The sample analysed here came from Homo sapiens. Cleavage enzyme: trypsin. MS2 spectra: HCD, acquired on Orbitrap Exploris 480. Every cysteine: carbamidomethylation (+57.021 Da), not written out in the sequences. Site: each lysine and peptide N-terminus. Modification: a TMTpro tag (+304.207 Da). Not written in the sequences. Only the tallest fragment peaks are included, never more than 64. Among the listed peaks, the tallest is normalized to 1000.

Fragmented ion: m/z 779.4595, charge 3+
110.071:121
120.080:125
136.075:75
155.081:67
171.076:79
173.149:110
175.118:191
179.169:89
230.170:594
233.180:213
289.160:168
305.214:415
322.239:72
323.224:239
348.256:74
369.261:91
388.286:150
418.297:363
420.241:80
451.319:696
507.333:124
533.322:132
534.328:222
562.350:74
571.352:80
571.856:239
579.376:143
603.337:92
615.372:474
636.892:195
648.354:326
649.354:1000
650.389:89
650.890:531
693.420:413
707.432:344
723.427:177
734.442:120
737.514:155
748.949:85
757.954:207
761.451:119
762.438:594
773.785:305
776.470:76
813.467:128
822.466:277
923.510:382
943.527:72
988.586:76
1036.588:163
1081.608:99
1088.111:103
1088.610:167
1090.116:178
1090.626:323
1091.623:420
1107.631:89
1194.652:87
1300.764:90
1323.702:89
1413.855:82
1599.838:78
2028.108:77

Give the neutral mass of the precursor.
Take the m/z, subtract 1.00728, multiply what remains by 3, and you get 2335.357 Da.

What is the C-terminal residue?
Lysine (K)

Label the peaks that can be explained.
451.319,y1 +K
579.376,y2 +Q
693.420,y3 +N
822.466,y4 +E
923.510,y5 +T
1036.588,y6 +L
1107.631,y7 +A
1194.652,y8 +S
1323.702,y9 +E
1599.838,y11 +LY
737.514,b1 +K
369.261,b1^2
507.333,b3^2 +LY
571.856,b4^2 +E
615.372,b5^2 +S
1300.764,b6 +A
650.890,b6^2
1413.855,b7 +L
707.432,b7^2
757.954,b8^2 +T
943.527,b11^2 +ENQ
562.350,y2-17
748.949,b8-18^2
813.467,b9-18^2
773.785,parent-17^3
136.075,imm Y
305.214,intact tag

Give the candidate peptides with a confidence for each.
#1 KLYESALTENQK | very high

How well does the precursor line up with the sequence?
With a calculated m/z of 779.4596, the error comes to -0.1 ppm.

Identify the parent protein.
Protein phosphatase 1 regulatory subunit 12B (PPP1R12B, O60237), residues 884 to 895.

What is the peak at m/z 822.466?
m/z 822.466 is y4: the last 4 residues (ENQK), charge 1+.

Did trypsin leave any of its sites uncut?
The missed-cleavage count is 1, with no cut after K1.